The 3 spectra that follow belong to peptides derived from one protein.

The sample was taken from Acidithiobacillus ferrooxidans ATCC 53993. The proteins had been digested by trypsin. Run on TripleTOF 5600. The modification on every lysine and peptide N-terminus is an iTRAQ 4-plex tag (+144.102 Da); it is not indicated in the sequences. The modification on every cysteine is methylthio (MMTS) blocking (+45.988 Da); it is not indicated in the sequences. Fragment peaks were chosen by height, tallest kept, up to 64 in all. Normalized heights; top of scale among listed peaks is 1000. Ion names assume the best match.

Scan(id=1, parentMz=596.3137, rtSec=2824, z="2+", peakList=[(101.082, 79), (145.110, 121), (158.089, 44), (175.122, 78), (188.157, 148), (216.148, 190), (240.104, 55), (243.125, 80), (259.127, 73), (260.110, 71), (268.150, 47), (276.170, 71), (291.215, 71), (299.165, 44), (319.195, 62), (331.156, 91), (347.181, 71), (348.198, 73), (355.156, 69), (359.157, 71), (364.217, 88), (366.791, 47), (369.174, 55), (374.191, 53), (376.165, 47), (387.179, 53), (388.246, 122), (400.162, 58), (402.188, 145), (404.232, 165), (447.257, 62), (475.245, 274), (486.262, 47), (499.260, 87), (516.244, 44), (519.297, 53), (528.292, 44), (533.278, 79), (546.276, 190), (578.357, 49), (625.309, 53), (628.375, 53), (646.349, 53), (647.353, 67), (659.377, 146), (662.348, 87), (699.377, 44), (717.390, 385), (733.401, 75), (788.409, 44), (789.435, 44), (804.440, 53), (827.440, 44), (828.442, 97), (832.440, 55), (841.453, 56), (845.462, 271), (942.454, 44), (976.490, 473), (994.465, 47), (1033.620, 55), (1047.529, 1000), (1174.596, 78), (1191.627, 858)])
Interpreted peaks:
- whole tag, 145.110
- y1, 175.122
- b1, 216.148
- y2, 276.170
- a2, 319.195
- b2, 347.181
- int. EQT, 359.157
- y3, 404.232
- a3, 447.257
- b3, 475.245
- y4-NH3, 516.244
- y4, 533.278
- b4, 546.276
- y5, 646.349
- b5, 659.377
- y6-H2O, 699.377
- y6, 717.390
- b6, 788.409
- y7-H2O, 827.440
- y7, 845.462
- y8, 976.490
- precursor, 1191.627
Proposed sequence: AMQALEQTR
Chance of being right: 99%

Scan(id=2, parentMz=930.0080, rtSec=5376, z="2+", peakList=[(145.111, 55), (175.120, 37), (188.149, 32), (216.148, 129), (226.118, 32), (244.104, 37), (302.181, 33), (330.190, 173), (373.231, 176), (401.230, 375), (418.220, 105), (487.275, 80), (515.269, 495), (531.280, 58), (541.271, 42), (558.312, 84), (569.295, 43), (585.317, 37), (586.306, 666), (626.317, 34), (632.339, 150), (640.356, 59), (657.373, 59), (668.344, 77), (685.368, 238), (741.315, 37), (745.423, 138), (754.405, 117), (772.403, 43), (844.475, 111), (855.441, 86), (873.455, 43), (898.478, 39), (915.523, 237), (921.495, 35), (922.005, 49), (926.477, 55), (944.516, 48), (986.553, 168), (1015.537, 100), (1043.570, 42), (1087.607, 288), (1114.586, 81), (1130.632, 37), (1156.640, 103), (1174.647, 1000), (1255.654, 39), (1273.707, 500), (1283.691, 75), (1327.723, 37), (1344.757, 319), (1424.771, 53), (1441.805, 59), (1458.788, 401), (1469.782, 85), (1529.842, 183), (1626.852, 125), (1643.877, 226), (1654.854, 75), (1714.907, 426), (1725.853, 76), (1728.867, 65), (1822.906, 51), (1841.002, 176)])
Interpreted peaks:
- whole tag, 145.111
- y1, 175.120
- a1, 188.149
- b1, 216.148
- b2, 330.190
- a3, 373.231
- b3, 401.230
- a4, 487.275
- b4, 515.269
- y4, 531.280
- a5, 558.312
- b5, 586.306
- y5, 632.339
- b6-NH3, 668.344
- b6, 685.368
- y6, 745.423
- b7-H2O, 754.405
- b7, 772.403
- y7, 844.475
- b8-H2O, 855.441
- b8, 873.455
- y8, 915.523
- precursor-NH3++, 921.495
- precursor-NH3++ 13C, 922.005
- b9-H2O, 926.477
- y9, 986.553
- b10, 1015.537
- y10, 1087.607
- b11, 1114.586
- y11-H2O, 1156.640
- y11, 1174.647
- y12, 1273.707
- y13-NH3, 1327.723
- y13, 1344.757
- b14-NH3, 1424.771
- b14, 1441.805
- y14, 1458.788
- y15, 1529.842
- y16-NH3, 1626.852
- y16, 1643.877
Proposed sequence: ANANAVSTAAVITLNER
Chance of being right: 99%

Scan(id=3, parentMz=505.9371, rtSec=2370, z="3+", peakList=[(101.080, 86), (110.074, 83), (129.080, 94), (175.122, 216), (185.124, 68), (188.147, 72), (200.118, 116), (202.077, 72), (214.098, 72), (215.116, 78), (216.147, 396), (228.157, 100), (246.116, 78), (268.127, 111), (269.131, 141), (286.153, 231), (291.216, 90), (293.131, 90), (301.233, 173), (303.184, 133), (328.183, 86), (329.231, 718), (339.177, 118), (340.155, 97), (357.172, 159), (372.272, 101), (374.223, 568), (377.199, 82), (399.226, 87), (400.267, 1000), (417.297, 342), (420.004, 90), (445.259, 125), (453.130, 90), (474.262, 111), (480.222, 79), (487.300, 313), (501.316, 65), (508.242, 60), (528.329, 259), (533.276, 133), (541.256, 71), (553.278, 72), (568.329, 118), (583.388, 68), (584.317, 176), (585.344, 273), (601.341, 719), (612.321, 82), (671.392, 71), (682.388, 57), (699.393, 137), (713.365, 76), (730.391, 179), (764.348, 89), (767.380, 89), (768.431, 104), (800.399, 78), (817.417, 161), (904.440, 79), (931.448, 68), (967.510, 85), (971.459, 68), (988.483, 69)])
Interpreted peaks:
- y1, 175.122
- b1, 216.147
- y2-NH3, 286.153
- a2, 301.233
- b2, 329.231
- a3, 372.272
- b3, 400.267
- y4, 487.300
- b4, 528.329
- b5-NH3, 568.329
- y5-NH3, 584.317
- b5, 585.344
- y5, 601.341
- b6, 699.393
- y6-NH3, 713.365
- y6, 730.391
- y7-NH3, 800.399
- y7, 817.417
- y8, 931.448
- y9-NH3, 971.459
- y9, 988.483
Proposed sequence: ALAQGNSENLAQR
Chance of being right: 99%

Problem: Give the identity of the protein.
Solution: Uncharacterized protein (DN052_09715, A0A2W1K3F0).

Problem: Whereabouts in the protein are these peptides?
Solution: ANANAVSTAAVITLNER (2-18), ALAQGNSENLAQR (271-283), AMQALEQTR (513-521).

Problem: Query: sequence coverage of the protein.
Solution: Of 567 residues, they cover 39 (7%).